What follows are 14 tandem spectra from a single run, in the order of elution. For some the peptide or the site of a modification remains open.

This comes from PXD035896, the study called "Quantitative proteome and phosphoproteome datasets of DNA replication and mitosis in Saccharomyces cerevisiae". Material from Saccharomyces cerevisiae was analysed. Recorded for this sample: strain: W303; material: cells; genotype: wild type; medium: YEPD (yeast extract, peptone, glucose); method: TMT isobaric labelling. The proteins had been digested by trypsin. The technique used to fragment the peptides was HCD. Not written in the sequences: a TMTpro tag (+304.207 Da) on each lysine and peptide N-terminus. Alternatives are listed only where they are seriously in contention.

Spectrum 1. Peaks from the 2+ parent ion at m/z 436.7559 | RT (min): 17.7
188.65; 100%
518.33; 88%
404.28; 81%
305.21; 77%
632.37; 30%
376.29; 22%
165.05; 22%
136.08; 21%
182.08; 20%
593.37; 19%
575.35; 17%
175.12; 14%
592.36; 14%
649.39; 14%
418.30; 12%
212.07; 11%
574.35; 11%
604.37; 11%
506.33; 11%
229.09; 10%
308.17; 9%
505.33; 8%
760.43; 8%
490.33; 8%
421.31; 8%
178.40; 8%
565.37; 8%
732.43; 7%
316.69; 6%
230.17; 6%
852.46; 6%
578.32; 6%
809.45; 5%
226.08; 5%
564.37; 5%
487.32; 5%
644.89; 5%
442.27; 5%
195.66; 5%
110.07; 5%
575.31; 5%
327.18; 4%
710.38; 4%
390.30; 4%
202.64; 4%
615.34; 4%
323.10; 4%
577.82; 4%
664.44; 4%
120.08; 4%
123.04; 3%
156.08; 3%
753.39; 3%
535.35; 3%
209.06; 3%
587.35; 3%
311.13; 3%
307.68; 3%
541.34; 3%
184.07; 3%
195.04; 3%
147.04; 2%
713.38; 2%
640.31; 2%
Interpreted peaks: nothing assigned
Peptide call: no reliable match
Neutral mass: 871.497 Da

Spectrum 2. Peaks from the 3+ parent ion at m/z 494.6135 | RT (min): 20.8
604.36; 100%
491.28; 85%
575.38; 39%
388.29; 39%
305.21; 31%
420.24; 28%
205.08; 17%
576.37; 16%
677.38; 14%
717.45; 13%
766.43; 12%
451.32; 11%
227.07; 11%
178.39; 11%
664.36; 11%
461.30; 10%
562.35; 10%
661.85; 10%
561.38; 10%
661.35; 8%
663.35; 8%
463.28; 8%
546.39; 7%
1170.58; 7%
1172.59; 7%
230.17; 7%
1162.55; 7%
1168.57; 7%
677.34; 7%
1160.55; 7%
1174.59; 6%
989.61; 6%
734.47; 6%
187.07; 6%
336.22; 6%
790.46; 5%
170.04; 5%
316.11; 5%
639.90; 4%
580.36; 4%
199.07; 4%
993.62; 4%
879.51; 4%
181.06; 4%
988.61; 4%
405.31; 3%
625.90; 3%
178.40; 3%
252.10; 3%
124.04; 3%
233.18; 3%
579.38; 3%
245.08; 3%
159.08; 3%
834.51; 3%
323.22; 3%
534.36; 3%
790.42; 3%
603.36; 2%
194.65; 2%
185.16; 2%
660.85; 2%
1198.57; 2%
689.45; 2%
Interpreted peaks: nothing assigned
Peptide call: no confident match
Neutral mass: 1480.819 Da

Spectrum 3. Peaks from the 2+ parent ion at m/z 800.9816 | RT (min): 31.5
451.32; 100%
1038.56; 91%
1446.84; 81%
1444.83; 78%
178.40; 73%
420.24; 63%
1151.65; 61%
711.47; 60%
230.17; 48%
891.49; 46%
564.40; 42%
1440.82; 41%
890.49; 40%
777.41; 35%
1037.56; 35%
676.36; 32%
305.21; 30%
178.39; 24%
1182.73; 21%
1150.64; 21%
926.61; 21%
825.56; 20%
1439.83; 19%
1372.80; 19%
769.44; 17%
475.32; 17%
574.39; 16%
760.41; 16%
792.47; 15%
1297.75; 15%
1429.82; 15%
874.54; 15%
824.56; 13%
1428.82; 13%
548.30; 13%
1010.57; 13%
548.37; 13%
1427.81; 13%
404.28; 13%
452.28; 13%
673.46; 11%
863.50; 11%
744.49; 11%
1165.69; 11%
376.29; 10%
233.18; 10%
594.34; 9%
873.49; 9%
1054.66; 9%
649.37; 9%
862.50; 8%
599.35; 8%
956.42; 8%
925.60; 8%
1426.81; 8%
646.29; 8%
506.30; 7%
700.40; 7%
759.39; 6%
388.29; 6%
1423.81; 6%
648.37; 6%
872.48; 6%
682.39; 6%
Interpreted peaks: {"451.32": "y(1)", "564.40": "y(2)", "711.47": "y(3)", "824.56": "y(4)", "925.60": "y(5)", "420.24": "b(1)", "548.30": "b(2)", "676.36": "b(3)", "777.41": "b(4)", "890.49": "b(5)", "1037.56": "b(6)", "1150.64": "b(7)", "759.39": "b(4)-H2O", "872.48": "b(5)-H2O", "648.37": "a(3)", "862.50": "a(5)", "792.47": "prec-NH3²⁺", "305.21": "tag ion"}
Peptide call: DQQTLFIK
Probability correct: 95%
Other contenders: none in contention
Modifications: only the fixed ones | Formula: C61[13C]14H123N13[15N]4O20 | Cleavages seen: 7 of 7 | Neutral mass: 1599.949 Da | Order not fixed by the main ion series: none

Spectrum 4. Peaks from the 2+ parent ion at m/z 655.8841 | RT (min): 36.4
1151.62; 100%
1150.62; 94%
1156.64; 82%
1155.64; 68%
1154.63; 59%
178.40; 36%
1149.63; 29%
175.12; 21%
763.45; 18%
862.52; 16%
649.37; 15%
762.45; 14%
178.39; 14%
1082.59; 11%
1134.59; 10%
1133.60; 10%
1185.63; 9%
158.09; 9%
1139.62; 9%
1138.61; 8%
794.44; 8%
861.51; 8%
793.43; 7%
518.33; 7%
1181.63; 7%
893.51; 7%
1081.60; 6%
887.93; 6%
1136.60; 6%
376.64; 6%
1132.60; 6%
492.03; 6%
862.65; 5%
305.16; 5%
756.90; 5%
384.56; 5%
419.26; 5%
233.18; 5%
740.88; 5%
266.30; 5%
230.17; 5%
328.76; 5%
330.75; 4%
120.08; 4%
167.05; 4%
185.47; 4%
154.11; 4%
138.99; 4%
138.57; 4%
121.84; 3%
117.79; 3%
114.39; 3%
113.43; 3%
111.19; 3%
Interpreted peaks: {"175.12": "y(1)", "793.43": "y(6)", "419.26": "b(1)", "518.33": "b(2)", "649.37": "b(3)", "762.45": "b(4)", "861.51": "b(5)", "158.09": "y(1)-NH3", "305.16": "y(2)-NH3", "120.08": "Imm-F"}
Peptide call: NVMLVQFR
Probability correct: 85%
Other contenders: none in contention
Modifications: only the fixed ones | Formula: C53[13C]7H100N14[15N]2O14S | Cleavages seen: 6 of 7 | Neutral mass: 1309.754 Da | Order not fixed by the main ion series: Q6-F7

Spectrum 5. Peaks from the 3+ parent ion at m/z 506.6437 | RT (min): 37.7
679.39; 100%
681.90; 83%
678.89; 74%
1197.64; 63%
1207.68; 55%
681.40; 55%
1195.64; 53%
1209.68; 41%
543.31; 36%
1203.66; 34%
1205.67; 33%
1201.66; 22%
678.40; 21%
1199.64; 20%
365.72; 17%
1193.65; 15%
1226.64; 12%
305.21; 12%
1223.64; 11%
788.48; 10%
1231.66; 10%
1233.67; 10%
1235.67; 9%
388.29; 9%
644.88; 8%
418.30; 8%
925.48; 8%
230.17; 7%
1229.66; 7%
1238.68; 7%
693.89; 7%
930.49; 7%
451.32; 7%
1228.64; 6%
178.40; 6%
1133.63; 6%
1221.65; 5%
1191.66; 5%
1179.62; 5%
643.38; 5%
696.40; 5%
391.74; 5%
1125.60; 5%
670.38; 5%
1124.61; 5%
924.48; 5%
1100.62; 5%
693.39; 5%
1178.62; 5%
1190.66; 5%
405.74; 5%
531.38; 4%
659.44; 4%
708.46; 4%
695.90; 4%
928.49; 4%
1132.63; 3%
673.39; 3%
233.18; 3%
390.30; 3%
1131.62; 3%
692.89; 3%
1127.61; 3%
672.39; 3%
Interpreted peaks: nothing assigned
Peptide call: not identified
Neutral mass: 1516.909 Da

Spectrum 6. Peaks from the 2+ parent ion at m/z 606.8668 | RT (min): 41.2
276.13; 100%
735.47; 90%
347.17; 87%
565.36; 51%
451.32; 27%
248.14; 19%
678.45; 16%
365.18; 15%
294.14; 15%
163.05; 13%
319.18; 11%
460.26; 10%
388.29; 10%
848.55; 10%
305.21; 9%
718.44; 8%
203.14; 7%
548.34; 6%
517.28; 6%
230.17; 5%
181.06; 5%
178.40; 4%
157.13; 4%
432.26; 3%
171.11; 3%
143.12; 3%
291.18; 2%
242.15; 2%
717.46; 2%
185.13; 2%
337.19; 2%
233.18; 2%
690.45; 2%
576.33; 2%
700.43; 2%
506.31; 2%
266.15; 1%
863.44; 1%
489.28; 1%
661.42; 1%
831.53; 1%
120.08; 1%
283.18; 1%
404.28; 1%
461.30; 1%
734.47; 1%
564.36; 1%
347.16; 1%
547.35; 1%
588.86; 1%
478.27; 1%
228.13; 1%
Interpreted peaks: nothing assigned
Peptide call: no confident match
Neutral mass: 1211.719 Da

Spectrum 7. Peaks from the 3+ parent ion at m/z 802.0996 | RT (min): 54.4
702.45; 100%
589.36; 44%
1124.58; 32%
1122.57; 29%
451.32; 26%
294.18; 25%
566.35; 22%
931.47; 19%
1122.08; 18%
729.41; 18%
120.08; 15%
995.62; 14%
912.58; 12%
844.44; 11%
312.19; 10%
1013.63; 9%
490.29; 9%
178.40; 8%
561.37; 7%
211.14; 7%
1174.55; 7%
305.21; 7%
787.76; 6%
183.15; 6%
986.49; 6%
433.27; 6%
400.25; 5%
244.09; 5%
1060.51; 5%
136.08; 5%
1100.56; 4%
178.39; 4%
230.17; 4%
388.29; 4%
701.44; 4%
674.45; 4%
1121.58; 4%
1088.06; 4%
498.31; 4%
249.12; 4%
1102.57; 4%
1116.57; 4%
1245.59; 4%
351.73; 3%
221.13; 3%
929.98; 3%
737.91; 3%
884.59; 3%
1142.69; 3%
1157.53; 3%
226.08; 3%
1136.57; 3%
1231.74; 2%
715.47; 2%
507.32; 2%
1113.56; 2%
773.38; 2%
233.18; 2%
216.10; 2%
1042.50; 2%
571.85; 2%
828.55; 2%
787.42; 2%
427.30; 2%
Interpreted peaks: nothing assigned
Peptide call: no confident match
Neutral mass: 2403.277 Da

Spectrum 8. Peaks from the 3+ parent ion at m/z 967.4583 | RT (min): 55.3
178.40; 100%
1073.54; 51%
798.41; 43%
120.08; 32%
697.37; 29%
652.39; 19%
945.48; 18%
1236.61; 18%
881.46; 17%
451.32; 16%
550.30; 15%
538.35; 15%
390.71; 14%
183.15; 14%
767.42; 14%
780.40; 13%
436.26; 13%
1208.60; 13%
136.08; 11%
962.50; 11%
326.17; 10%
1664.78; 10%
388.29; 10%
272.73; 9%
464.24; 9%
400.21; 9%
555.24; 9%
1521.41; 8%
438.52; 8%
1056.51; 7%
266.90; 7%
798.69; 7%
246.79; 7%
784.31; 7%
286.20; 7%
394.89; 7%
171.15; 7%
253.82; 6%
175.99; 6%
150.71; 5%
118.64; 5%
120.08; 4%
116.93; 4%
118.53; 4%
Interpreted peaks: {"451.32": "y(1)", "538.35": "y(2)", "652.39": "y(3)", "767.42": "y(4)", "881.46": "y(5)", "1664.78": "y(12)", "436.26": "b(1)", "550.30": "b(2)", "697.37": "b(3)", "798.41": "b(4)", "945.48": "b(5)", "1073.54": "b(6)", "1236.61": "b(7)", "780.40": "b(4)-H2O", "1056.51": "b(6)-NH3", "1208.60": "a(7)", "326.17": "int PLD", "555.24": "int PLDND", "120.08": "Imm-F", "136.08": "Imm-Y"}
Peptide call: MNFTFQYPLDNDNDNDNSK
Probability correct: 99%
Other contenders: none in contention
Modifications: only the fixed ones | Formula: C113[13C]14H188N28[15N]4O43S | Cleavages seen: 12 of 18 | Neutral mass: 2899.353 Da | Order not fixed by the main ion series: P8-D14

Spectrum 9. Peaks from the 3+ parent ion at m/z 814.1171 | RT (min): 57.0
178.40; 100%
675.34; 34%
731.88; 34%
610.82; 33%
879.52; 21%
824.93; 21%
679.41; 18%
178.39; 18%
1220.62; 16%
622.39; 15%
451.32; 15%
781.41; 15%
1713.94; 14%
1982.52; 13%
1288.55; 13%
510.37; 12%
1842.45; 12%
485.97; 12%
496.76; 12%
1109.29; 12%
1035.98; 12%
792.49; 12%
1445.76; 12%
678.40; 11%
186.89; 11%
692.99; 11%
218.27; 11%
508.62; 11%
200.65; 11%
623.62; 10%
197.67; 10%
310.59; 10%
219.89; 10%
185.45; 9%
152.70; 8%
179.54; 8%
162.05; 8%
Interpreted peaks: {"451.32": "y(1)", "622.39": "y(3)", "679.41": "y(4)", "792.49": "y(5)", "879.52": "y(6)", "496.76": "b(5)²⁺", "1220.62": "b(7)", "610.82": "b(7)²⁺", "675.34": "b(8)²⁺", "731.88": "b(9)²⁺", "781.41": "b(10)²⁺", "824.93": "b(11)²⁺"}
Peptide call: WTREDIDELVSLGGNK
Probability correct: 99%
Other contenders: none in contention
Modifications: only the fixed ones | Formula: C95[13C]14H176N24[15N]4O34 | Cleavages seen: 9 of 15 | Neutral mass: 2439.329 Da | Order not fixed by the main ion series: W1-D5, I6-D7, G14-N15

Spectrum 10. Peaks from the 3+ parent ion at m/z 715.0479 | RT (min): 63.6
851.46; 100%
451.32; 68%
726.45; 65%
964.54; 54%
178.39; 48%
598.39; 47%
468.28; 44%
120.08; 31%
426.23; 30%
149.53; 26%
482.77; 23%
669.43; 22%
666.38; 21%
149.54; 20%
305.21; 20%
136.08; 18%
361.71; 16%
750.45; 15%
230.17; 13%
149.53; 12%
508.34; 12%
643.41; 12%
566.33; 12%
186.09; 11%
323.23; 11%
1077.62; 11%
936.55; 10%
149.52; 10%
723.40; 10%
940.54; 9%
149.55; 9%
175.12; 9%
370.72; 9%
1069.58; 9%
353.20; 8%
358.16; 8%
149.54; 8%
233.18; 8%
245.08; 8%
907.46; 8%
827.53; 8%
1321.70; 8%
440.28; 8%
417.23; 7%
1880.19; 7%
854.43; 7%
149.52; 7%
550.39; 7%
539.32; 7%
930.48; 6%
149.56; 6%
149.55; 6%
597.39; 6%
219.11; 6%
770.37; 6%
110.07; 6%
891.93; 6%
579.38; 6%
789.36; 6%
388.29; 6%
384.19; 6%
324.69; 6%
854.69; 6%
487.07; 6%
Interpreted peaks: nothing assigned
Peptide call: unassigned
Neutral mass: 2142.122 Da

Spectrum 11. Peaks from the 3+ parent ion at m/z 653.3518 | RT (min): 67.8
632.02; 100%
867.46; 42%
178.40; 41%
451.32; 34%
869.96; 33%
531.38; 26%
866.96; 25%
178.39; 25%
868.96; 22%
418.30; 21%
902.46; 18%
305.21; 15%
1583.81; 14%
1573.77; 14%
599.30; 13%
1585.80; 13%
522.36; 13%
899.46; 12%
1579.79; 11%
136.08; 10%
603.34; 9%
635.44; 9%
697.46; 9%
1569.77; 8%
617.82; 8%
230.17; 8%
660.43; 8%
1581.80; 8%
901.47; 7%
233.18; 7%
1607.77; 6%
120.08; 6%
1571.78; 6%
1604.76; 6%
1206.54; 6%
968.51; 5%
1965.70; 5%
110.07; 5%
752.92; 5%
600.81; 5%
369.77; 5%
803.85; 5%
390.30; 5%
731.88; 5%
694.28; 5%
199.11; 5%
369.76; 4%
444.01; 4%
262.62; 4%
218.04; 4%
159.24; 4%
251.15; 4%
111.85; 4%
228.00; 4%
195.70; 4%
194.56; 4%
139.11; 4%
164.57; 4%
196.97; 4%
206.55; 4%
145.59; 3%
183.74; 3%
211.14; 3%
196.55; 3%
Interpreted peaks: nothing assigned
Peptide call: no confident match
Neutral mass: 1957.034 Da

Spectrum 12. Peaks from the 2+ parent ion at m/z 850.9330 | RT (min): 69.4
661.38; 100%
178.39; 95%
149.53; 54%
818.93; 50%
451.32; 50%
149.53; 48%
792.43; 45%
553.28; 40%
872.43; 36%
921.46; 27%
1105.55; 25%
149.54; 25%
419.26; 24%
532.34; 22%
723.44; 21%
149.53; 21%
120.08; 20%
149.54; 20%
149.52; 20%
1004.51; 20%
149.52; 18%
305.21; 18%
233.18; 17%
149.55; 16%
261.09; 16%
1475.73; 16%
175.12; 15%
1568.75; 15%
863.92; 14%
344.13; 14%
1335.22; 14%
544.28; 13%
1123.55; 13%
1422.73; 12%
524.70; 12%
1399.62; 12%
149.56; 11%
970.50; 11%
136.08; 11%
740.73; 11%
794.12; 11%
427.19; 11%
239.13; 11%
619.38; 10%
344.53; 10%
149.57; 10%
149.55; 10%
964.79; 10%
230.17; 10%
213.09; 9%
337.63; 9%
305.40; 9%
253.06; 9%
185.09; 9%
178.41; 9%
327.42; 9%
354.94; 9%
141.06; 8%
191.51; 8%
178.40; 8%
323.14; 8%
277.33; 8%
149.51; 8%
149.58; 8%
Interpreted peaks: nothing assigned
Peptide call: no peptide assigned
Neutral mass: 1699.851 Da

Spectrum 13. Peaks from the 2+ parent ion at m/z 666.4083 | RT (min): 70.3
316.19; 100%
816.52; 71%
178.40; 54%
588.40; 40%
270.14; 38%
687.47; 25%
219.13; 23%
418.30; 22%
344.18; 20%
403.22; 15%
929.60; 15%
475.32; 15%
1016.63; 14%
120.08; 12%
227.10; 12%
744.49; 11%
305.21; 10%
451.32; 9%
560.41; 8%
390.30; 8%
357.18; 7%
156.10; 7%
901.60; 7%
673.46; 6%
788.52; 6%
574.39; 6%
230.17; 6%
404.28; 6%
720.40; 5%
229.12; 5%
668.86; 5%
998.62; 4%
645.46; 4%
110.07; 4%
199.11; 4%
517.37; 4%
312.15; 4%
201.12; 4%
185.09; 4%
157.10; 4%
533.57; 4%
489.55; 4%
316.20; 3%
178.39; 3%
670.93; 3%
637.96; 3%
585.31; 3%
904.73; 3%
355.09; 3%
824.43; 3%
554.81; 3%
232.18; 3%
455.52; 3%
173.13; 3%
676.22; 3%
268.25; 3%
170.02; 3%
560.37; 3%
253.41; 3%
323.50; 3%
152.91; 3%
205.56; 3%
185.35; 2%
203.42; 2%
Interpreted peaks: nothing assigned
Peptide call: none found
Neutral mass: 1330.802 Da

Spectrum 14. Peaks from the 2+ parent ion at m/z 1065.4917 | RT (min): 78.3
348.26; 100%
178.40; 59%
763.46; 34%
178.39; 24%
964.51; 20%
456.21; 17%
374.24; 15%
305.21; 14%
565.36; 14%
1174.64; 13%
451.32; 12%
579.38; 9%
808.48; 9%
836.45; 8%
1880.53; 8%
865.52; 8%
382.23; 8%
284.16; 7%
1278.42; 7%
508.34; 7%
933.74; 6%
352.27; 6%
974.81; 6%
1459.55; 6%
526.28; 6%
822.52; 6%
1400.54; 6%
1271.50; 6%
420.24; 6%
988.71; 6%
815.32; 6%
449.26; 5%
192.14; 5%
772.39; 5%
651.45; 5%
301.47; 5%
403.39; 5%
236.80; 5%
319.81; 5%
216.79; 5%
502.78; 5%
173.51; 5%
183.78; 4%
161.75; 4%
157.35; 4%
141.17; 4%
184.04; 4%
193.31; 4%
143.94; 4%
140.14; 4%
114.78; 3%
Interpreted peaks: nothing assigned
Peptide call: no confident match
Neutral mass: 2128.969 Da